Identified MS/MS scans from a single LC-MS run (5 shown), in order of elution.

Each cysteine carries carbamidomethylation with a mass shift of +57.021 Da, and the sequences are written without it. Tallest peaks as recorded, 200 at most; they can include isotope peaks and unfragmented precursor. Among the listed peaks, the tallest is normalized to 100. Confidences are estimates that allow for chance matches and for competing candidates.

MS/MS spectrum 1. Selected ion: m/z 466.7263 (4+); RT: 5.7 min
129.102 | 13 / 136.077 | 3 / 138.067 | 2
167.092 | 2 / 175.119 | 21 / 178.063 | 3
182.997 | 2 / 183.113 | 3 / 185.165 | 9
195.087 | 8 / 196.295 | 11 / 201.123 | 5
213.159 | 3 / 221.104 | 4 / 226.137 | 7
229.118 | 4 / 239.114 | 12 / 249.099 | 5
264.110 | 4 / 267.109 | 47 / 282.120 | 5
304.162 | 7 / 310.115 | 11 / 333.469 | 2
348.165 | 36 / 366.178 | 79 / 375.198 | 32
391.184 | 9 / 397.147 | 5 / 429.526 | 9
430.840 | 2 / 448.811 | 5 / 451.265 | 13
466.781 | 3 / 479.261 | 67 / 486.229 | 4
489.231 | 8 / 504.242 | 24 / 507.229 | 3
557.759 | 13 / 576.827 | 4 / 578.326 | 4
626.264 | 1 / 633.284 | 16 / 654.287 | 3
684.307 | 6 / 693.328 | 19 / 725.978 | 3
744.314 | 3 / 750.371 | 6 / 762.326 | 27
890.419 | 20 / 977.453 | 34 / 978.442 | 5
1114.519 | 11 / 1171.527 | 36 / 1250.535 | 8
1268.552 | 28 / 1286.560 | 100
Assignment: HEVIVN[+0.9840]GHSKEEEAER
Conf.: 98%
PTMs: deamidation on N6
Mass error: +0.1 ppm
Species: Sordaria macrospora
Observed mass: 1862.876 Da
Peak annotations:
y1	175.119
y2	304.162
y3	375.198
y4	504.242
y5	633.284
y6	762.326
y7	890.419
y8	977.453
y8^2+	489.231
y9	1114.519
y9^2+	557.759
y10	1171.527
y10^3+	391.184
y11	1286.560
y11^3+	429.526
b2	267.109
b3	366.178
b4	479.261
b5	578.326
y4-H2O	486.229
y6-H2O	744.314
y11-H2O	1268.552
y12-H2O^2+	684.307
b2-H2O	249.099
b3-H2O	348.165
a2	239.114
a4	451.265
int GH-CO	167.092
int VI-CO	185.165
int GH	195.087
int EV-CO	201.123
int VI	213.159
int EV	229.118
int GHS-H2O	264.110
int GHS	282.120
int N[+0.9840]GH	310.115
int N[+0.9840]GHS	397.147

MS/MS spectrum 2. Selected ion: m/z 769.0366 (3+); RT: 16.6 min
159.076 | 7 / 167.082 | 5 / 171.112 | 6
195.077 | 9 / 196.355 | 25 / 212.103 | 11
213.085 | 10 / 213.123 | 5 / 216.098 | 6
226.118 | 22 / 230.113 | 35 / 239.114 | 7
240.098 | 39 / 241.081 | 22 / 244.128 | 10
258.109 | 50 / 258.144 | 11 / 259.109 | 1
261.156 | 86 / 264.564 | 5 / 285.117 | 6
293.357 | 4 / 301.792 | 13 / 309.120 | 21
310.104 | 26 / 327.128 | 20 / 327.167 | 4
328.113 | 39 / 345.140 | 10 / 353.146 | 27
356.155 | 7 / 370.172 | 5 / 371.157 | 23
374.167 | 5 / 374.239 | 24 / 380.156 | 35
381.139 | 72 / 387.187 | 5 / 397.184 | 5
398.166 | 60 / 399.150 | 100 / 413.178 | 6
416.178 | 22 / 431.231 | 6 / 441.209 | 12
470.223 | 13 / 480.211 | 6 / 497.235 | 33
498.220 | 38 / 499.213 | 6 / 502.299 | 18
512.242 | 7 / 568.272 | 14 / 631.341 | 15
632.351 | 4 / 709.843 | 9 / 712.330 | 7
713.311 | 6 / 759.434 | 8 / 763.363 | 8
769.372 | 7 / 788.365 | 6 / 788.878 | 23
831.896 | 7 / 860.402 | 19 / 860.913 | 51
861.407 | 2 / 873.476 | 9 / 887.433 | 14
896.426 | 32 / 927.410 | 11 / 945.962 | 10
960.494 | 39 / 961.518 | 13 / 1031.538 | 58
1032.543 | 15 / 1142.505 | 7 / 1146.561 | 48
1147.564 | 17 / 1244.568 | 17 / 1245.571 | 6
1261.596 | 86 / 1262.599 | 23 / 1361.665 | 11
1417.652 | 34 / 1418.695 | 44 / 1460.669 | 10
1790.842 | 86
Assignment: QQ[+0.9840]SAVAGSGTGVDDASNKEQINK
Conf.: 98%
PTMs: deamidation on Q2
Mass error: +2.2 ppm
Species: Sordaria macrospora
Observed mass: 2304.088 Da
Peak annotations:
y2	261.156
y3	374.239
y4	502.299
y5	631.341
y6	759.434
y7	873.476
y8	960.494
y9	1031.538
y10	1146.561
y11	1261.596
y16^2+	831.896
y17^2+	860.402
y18	1790.842
b2	258.109
b3	345.140
b4	416.178
y2-NH3	244.128
y11-NH3	1244.568
y18-NH3^2+	887.433
b2-H2O	240.098
b2-NH3	241.081
b3-H2O	327.128
b3-NH3	328.113
b4-H2O	398.166
b4-NH3	399.150
b5-H2O	497.235
b5-NH3	498.220
b6-H2O	568.272
b8-H2O	712.330
b8-NH3	713.311
b11-H2O	927.410
b13-NH3	1142.505
a2	230.113
prec-NH3^3+	763.363
int SA	159.076
int AV	171.112
int AGS	216.098
int KE	258.144
int Q[+0.9840]SAV	387.187
b2 M+1	259.109
y9 M+1	1032.543
y10 M+1	1147.564
y11-NH3 M+1	1245.571
y11 M+1	1262.599

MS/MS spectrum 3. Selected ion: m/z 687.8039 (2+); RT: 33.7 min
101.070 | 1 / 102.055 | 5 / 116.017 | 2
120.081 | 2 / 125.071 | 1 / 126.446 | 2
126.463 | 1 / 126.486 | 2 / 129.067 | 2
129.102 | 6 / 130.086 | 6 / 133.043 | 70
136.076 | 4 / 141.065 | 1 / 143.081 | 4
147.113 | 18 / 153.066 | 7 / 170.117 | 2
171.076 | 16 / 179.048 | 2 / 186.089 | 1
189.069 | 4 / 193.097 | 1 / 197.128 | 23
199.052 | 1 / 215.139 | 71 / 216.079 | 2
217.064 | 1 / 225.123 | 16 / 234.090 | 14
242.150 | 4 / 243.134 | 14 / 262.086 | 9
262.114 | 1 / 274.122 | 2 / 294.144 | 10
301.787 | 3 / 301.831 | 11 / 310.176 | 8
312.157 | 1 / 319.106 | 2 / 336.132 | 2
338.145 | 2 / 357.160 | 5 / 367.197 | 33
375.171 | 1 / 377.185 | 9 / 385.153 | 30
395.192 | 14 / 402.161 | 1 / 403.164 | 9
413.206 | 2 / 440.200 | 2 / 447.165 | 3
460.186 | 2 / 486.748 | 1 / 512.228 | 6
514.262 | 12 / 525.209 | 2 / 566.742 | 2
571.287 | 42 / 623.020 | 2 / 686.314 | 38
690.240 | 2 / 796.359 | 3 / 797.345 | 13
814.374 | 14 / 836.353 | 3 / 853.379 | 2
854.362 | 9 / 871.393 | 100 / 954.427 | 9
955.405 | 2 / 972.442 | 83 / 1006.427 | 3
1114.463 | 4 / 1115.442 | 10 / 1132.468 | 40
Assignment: ELCTGQN[+0.9840]GFGYK
Conf.: 98%
PTMs: deamidation on N7
Mass error: +0.8 ppm
Species: Sordaria macrospora
Observed mass: 1373.593 Da
Peak annotations:
y1	147.113
y2	310.176
y3	367.197
y4	514.262
y5	571.287
y7	814.374
y8	871.393
y9	972.442
y10	1132.468
y10^2+	566.742
b2	243.134
b3	403.164
y1-H2O	129.102
y1-NH3	130.086
y7-NH3	797.345
y8-NH3	854.362
y9-H2O	954.427
y10-H2O	1114.463
y10-NH3	1115.442
b2-H2O	225.123
b3-H2O	385.153
a1	102.055
a2	215.139
a3	375.171
int GQ	186.089
int CT-CO	234.090
int CT	262.086
int LC	274.122
int CTG	319.106
int TGQN[+0.9840]	402.161
int CTGQ	447.165
immonium Q	101.070
immonium F	120.081
immonium C(cam)	133.043
immonium Y	136.076

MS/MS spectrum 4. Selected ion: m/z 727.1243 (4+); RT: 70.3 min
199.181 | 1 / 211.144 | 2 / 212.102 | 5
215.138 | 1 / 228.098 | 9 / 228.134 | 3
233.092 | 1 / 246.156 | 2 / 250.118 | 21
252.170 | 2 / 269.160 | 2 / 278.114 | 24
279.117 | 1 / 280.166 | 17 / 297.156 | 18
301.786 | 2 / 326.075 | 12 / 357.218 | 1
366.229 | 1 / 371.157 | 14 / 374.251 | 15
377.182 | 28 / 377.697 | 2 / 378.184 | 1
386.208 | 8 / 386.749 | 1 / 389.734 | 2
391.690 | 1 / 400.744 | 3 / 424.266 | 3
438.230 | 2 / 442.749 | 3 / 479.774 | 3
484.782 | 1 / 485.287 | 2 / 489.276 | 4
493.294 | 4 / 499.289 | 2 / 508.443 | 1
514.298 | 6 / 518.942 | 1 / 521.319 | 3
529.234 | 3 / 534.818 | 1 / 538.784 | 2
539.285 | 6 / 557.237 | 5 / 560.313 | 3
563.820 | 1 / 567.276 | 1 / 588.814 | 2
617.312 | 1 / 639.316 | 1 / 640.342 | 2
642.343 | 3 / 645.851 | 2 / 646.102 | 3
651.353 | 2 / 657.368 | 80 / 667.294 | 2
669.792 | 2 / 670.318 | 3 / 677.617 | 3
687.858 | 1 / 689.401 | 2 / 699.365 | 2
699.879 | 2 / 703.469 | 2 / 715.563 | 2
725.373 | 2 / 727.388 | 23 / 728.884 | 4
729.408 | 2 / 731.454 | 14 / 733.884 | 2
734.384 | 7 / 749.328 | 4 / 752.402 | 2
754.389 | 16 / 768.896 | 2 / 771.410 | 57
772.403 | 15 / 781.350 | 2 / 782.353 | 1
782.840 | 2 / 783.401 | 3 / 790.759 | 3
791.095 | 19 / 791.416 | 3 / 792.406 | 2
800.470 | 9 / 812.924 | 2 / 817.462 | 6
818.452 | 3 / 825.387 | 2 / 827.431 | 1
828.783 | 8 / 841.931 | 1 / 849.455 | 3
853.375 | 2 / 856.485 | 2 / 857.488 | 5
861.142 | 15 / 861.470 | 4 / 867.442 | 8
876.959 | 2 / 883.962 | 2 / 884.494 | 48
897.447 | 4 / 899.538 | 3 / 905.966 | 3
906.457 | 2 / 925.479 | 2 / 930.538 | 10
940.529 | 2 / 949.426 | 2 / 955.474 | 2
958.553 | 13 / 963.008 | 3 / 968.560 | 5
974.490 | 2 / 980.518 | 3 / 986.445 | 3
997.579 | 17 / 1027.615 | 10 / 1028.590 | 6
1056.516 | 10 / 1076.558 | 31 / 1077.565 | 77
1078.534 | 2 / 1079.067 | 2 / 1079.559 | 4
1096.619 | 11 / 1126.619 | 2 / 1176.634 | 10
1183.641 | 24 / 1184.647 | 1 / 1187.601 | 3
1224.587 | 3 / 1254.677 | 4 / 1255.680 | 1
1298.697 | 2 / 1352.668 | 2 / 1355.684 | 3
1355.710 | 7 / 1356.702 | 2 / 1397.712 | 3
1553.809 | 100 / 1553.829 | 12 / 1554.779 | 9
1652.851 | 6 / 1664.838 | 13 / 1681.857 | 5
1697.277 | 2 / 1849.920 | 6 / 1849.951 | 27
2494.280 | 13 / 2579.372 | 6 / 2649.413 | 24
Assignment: TGS[+79.9663]PLGRPPLPAQPTGDWLINPADKAR
Conf.: 95%
PTMs: phosphorylation on S3
Mass error: +1.2 ppm
Species: Sordaria macrospora
Observed mass: 2904.468 Da
Peak annotations:
y2	246.156
y3	374.251
y4	489.276
y5	560.313
y6	657.368
y7	771.410
y7^2+	386.208
y8	884.494
y8^2+	442.749
y9	997.579
y9^2+	499.289
y10	1183.641
y11	1298.697
y12	1355.710
y13^2+	728.884
y14	1553.809
y15	1681.857
y16^2+	876.959
y17	1849.951
y17^2+	925.479
y20^2+	1079.067
y22^3+	790.759
y24^4+	645.851
b3	326.075
b7	749.328
b10	1056.516
b13	1352.668
b14^2+	725.373
y3-NH3	357.218
y6-NH3	640.342
y7-NH3	754.389
y7-NH3^2+	377.697
y14-NH3^2+	768.896
y15-NH3	1664.838
y22-H2O^2+	1176.634
y25-H3PO4	2649.413
b3-H3PO4	228.098
b5-H3PO4	438.230
b7-H3PO4	651.353
b10-H3PO4	958.553
b10-H3PO4^2+	479.774
b12-H3PO4	1126.619
b12-H3PO4^2+	563.820
b13-H3PO4	1254.677
b17-H3PO4^2+	812.924
b18-H3PO4^2+	905.966
int PL	211.144
int NP	212.102
int IN	228.134
int PAQ	297.156
int PTGD	371.157
int PLGR	424.266
int PLGRP	521.319
int PTGDW	557.237
int PTGDWL	670.318
y24^4+ M+1	646.102
y20^2+ M+1	1079.559
y10 M+1	1184.647
b13-H3PO4 M+1	1255.680
y12 M+1	1356.702

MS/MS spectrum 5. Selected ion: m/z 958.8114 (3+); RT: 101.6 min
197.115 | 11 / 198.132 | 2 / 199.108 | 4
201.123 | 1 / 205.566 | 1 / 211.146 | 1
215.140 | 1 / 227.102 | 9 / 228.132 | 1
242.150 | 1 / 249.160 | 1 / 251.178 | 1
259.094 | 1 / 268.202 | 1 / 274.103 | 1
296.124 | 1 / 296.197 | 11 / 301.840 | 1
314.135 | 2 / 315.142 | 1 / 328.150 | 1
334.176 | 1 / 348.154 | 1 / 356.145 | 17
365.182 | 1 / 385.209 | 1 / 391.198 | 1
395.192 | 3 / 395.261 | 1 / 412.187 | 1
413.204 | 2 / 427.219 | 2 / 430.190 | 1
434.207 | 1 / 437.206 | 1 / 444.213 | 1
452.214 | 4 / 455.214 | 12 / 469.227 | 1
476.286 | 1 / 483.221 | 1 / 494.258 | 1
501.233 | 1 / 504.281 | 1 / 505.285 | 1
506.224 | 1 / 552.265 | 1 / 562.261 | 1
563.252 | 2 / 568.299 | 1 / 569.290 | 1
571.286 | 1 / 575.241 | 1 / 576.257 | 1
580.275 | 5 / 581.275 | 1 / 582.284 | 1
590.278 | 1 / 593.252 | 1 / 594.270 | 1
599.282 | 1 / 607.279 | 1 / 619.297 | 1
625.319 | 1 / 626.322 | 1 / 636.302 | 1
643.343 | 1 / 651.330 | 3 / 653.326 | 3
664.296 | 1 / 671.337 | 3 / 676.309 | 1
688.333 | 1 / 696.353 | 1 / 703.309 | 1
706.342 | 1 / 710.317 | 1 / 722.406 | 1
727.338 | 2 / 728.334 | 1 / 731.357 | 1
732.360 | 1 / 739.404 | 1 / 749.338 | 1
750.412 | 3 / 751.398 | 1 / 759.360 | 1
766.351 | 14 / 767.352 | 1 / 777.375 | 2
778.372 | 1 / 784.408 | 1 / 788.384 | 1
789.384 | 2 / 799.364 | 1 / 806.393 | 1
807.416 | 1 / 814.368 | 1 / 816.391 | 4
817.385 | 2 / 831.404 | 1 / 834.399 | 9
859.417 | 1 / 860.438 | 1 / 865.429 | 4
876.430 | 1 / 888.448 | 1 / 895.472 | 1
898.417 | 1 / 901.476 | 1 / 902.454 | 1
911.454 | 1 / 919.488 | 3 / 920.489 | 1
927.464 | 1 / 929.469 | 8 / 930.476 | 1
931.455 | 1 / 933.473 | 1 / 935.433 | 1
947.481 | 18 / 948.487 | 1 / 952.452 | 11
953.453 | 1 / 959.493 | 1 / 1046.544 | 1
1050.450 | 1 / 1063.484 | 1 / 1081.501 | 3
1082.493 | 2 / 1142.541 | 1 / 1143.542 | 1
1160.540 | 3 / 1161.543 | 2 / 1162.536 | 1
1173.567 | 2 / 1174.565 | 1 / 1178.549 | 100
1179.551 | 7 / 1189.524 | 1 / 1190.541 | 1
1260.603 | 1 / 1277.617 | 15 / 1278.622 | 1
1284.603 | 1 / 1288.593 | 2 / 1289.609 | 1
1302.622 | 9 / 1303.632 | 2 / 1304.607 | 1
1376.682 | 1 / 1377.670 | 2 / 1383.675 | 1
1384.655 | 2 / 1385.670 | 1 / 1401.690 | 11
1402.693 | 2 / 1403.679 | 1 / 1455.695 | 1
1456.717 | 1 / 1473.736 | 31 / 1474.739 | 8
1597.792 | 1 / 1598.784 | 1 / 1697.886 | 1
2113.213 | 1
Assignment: GLASDGGLYIPEEVPVVPESVWQSW[+31.9898]K
Conf.: 90%
PTMs: dioxidation on W25
Mass error: +0.0 ppm
Species: Sordaria macrospora
Observed mass: 2873.412 Da
Peak annotations:
y2	365.182
y3	452.214
y4	580.275
y5	766.351
y7	952.452
y8	1081.501
y9	1178.549
y10	1277.617
y11	1376.682
y12	1473.736
b3	242.150
b5	444.213
b6	501.233
b8	671.337
b9	834.399
b10	947.481
b13	1302.622
b14	1401.690
y2-NH3	348.154
y3-H2O	434.207
y4-H2O	562.261
y4-NH3	563.252
y7-NH3	935.433
y8-H2O	1063.484
y9-H2O	1160.540
y12-NH3	1456.717
b6-H2O	483.221
b8-H2O	653.326
b9-H2O	816.391
b10-H2O	929.469
b13-H2O	1284.603
b14-H2O	1383.675
a8	643.343
a10	919.488
int PE-CO	199.108
int IP	211.146
int PE	227.102
int EE	259.094
int ASD	274.103
int PES-H2O	296.124
int VPV	296.197
int PES	314.135
int WQ	315.142
int GLY	334.176
int PEE	356.145
int GGLY	391.198
int VPES	413.204
int PEEV	455.214
int IPEE	469.227
int PEEVP	552.265
int PESVW	599.282
int PEEVPV	651.330
int PESVWQ	727.338
y4 M+1	581.275
y5 M+1	767.352
a10 M+1	920.489
b10-H2O M+1	930.476
b10 M+1	948.487
y7 M+1	953.453
y9-H2O M+1	1161.543
y9 M+1	1179.551
y10 M+1	1278.622
b13 M+1	1303.632
b14 M+1	1402.693
y12 M+1	1474.739

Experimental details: Species sampled: Sordaria macrospora. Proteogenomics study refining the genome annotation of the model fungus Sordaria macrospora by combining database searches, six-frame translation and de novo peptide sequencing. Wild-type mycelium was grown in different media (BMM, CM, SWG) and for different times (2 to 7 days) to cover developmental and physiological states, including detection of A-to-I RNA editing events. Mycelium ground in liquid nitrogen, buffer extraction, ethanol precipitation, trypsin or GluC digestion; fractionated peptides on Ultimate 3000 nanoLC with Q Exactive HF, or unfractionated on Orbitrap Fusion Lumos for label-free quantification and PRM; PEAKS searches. The sample: strain: R19027 (wild type); genotype: wild type; genome: PRJNA391581; material: mycelium; time: 7 days; medium: BMM liquid medium; method: trypsin digestion, pH 8. The enzyme used for digestion was trypsin.